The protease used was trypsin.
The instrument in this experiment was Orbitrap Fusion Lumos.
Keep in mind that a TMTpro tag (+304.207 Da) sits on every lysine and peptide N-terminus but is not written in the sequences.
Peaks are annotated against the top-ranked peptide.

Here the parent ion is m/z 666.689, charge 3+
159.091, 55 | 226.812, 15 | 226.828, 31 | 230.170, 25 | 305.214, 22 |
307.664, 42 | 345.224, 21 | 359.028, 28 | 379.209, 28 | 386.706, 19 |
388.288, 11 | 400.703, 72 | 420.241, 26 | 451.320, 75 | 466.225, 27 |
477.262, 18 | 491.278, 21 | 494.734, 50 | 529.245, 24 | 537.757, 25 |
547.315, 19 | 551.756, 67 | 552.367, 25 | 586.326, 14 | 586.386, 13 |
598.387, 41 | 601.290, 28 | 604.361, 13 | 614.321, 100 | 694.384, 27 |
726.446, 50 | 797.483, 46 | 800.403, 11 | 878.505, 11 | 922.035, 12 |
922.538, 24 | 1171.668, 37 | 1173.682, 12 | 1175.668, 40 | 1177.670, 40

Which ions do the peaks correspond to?
451.32,y1 +K
598.39,y2 +F
726.45,y4 +GA
797.48,y5 +A
420.24,b1 +N(+0.98)
477.26,b2 +G
614.32,b3 +H
307.66,b3(2+)
800.40,b4 +W
400.70,b4(2+)
466.23,b5(2+) +M
494.73,b6(2+) +G
551.76,b7(2+) +N
601.29,b8(2+) +V
586.33,a3
159.09,imm(W)
305.21,tag ion

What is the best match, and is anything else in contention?
N(+0.98)GHWMGNVAGAFK
Estimated confidence: 99%